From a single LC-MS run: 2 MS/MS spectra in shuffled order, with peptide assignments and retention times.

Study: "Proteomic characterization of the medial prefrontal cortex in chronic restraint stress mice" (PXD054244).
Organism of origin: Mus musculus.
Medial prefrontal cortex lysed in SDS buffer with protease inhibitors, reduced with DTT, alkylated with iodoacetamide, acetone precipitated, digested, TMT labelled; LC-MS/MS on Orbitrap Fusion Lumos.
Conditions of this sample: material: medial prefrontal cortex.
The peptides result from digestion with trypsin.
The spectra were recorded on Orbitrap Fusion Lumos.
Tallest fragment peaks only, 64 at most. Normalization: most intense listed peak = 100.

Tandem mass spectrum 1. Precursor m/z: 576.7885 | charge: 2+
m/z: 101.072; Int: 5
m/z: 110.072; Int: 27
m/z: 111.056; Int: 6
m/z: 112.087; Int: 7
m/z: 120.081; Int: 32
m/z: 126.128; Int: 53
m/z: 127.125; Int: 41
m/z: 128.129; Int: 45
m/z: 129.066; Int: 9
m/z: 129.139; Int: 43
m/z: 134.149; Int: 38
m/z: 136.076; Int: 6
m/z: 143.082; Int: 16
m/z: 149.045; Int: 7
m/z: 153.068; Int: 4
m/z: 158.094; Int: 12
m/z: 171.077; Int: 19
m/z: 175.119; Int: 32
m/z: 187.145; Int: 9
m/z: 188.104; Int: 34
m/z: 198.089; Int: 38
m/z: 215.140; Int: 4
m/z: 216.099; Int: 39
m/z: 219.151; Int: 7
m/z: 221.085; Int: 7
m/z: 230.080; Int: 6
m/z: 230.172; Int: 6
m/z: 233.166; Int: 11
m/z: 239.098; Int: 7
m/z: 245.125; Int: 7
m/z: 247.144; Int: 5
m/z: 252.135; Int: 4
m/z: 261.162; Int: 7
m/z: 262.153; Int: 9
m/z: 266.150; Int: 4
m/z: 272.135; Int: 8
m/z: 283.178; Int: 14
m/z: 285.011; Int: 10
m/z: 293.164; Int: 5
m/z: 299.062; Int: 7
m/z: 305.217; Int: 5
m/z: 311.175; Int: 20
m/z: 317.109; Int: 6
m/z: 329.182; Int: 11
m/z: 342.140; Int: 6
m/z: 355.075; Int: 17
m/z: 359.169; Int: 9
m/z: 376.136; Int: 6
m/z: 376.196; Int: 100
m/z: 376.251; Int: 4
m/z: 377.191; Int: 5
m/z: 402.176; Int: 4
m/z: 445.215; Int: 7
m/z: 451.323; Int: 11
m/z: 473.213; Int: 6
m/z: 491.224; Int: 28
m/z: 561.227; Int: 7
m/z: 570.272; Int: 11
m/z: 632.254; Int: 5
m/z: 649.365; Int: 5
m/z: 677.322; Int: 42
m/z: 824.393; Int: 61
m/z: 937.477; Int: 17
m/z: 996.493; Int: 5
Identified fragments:
112.087	R-NH3 immonium
120.081	F immonium
158.094	y1-NH3
175.119	y1
187.145	internal-TL-CO
188.104	a2
198.089	b2-H2O
215.140	internal-TL
216.099	b2
219.151	internal-FV-CO
230.080	internal-N[+0.9840]N
233.166	internal-LF-CO
245.125	y2-NH3
247.144	internal-FV
261.162	internal-LF
262.153	y2
311.175	b3-H2O
317.109	internal-SN[+0.9840]N
329.182	b3
359.169	y3-NH3
376.196	y3
473.213	y4-H2O
491.224	y4
561.227	y5-NH3
677.322	y6
824.393	y7
937.477	y8
Proposed peptide: NTLFVSN[+0.9840]NSR (98%)
Retention time: 27.5 min

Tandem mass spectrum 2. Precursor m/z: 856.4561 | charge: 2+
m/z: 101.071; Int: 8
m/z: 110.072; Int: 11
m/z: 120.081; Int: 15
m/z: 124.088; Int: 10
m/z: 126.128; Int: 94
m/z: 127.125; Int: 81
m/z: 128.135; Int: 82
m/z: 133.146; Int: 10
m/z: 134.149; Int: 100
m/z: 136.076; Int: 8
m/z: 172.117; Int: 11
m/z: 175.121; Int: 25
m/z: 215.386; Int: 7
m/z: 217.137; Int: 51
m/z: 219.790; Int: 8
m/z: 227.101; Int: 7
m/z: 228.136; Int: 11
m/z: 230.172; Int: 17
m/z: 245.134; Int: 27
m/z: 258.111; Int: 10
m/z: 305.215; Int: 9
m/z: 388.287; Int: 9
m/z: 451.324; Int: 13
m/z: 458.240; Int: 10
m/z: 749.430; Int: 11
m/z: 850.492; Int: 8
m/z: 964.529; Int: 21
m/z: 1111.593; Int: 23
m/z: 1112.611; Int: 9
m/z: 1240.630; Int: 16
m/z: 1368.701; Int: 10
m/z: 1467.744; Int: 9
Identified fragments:
101.071	Q immonium
120.081	F immonium
136.076	Y immonium
175.121	y1
217.137	a2
245.134	b2
749.430	y6
850.492	y7
964.529	y8
1111.593	y9
1240.630	y10
1368.701	y11
1467.744	y12
Proposed peptide: MLVQEFNTQVALYR (90%)
Retention time: 44.6 min